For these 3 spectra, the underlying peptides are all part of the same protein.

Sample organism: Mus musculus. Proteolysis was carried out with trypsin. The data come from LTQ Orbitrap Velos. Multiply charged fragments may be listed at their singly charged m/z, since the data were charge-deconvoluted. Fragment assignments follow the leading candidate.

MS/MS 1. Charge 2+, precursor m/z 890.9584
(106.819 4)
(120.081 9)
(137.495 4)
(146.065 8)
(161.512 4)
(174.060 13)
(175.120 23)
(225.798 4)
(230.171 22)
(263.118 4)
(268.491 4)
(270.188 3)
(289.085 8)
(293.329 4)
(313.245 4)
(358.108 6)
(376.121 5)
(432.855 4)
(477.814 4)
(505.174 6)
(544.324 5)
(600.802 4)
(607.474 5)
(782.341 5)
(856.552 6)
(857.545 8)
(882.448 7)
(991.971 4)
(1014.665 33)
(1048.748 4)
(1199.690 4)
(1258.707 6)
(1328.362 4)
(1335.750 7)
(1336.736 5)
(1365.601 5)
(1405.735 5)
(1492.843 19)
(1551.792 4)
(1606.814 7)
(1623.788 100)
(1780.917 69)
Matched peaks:
y1 +R: 175.12
y4 +QQL: 544.32
y6 +K[+229.1629]L: 1014.67
y10: 1492.84
b1 +[+42.0106]-M: 174.06
b2 +D: 289.09
b3 +S: 376.12
b11: 1606.81
b3-H2O: 358.11
b4-H2O: 505.17
a1: 146.07
parent-NH3^2: 882.45
parent: 1780.92
immonium F: 120.08
whole tag: 230.17
Shortlist: {"[+42.0106]-MDSFEDK[+229.1629]LQQLR": 0.99}

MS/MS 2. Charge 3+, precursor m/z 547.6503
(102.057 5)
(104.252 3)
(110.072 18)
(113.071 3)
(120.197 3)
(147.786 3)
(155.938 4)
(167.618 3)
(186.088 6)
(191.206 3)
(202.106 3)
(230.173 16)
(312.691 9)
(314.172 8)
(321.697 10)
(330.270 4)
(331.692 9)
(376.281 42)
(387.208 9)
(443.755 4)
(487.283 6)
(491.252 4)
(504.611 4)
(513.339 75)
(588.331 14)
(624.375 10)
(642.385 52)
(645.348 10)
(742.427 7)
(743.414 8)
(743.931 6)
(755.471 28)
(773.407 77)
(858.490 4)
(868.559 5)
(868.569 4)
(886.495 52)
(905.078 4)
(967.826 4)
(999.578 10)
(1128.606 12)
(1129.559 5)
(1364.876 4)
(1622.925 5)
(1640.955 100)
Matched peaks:
y1 +K[+229.1629]: 376.28
y2 +H: 513.34
y3 +E: 642.39
y3^2: 321.70
y4 +L: 755.47
y5 +L: 868.56
b3 +[+229.1629]-QET: 588.33
b4 +G: 645.35
b5 +Q: 773.41
b6 +L: 886.50
b7 +L: 999.58
y3-H2O: 624.38
y3-H2O^2: 312.69
parent: 1640.96
internal-GQ: 186.09
immonium E: 102.06
immonium H: 110.07
whole tag: 230.17
Shortlist: {"[+229.1629]-QETGQLLEHK[+229.1629]": 0.99}

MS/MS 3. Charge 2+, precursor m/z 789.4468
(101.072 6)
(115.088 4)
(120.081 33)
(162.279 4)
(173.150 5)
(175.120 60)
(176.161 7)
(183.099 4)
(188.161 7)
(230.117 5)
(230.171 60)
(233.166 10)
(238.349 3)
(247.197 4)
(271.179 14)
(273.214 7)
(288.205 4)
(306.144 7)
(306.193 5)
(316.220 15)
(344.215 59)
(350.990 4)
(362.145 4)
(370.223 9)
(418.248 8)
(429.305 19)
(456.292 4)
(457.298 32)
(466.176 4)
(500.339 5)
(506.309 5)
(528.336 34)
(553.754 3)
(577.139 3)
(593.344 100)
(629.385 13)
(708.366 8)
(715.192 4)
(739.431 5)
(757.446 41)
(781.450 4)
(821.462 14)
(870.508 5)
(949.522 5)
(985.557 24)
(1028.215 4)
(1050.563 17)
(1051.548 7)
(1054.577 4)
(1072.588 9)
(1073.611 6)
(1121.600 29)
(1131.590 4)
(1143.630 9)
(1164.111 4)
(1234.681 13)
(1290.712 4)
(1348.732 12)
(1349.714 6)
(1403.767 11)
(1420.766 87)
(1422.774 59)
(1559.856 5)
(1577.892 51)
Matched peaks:
y1 +R: 175.12
y2 +I: 288.21
y4 +AF: 506.31
y5 +S: 593.34
y6 +D: 708.37
y7 +L: 821.46
y8 +Q: 949.52
y9 +T: 1050.56
y10 +A: 1121.60
y11 +L: 1234.68
b1 +[+229.1629]-N: 344.22
b2 +L: 457.30
b3 +A: 528.34
b4 +T: 629.39
b5 +Q: 757.45
b7 +LD: 985.56
b8 +S: 1072.59
b9 +A: 1143.63
b10 +F: 1290.71
b11 +I: 1403.77
y2-NH3: 271.18
y3-NH3: 418.25
b5-H2O: 739.43
b8-H2O: 1054.58
a1: 316.22
a2: 429.31
a3: 500.34
parent: 1577.89
internal-SAF: 306.14
immonium Q: 101.07
immonium F: 120.08
whole tag: 230.17
Shortlist: {"[+229.1629]-NLATQLDSAFIR": 0.99}

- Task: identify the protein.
  Aldehyde dehydrogenase family 3 member B1 (Aldh3b1, Q80VQ0).

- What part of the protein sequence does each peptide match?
  MDSFEDKLQQLR (1-12), NLATQLDSAFIR (90-101), QETGQLLEHK (171-180).

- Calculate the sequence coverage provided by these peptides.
  Sequence coverage is 7% (34 of 468 residues).